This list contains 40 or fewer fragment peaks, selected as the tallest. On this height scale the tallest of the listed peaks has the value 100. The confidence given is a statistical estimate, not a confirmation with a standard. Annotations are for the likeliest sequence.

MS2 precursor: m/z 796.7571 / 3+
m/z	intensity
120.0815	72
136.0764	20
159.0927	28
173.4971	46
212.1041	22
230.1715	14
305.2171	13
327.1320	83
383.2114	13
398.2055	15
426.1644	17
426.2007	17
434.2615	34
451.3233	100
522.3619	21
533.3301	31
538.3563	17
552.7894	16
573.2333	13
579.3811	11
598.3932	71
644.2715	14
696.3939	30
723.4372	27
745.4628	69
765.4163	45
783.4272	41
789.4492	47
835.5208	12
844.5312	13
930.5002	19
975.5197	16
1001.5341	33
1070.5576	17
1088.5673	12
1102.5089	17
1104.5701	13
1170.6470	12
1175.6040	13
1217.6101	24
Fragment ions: immonium F (120.0815); immonium W (159.0927); intact tag (305.2171); b1 (434.2615); y1 (451.3233); y2 (538.3563); y4 (723.4372); b4 (789.4492); b5 (975.5197); b6 (1104.5701); b7 (1175.6040)
Candidates:
1) [+304.2071]-ELNQWEALTEFGQSK[+304.2071] - 90%
Chemical formula: C95[13C]14H168N22[15N]4O33
Source protein: Transformation/transcription domain-associated protein (Trrap, Q80YV3)
Residues: 1529-1543
Precursor neutral mass: 2387.249 Da
Further peaks fit a co-eluting peptide: [+304.2071]-EVYSFASEPNDVFFK[+304.2071] (3+, m/z 796.42): b2 (533.3301); y2 (598.3932); b3 (696.3939); y3 (745.4628); b4 (783.4272); y4 (844.5312); b5 (930.5002); b6 (1001.5341); b7 (1088.5673); b8 (1217.6101)

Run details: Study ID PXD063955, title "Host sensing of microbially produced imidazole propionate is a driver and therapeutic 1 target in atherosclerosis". Sampled organism(s): Mus musculus. Cells lysed in 2% SDS/TCEP buffer with protease and phosphatase inhibitors, boiled, clarified; protein digested and analysed by LC-MS/MS on an Orbitrap Fusion, likely isobaric-labelled multiplexes with peptide fractions. Enzymatic digestion was performed using trypsin. Acquired on Orbitrap Fusion with HCD.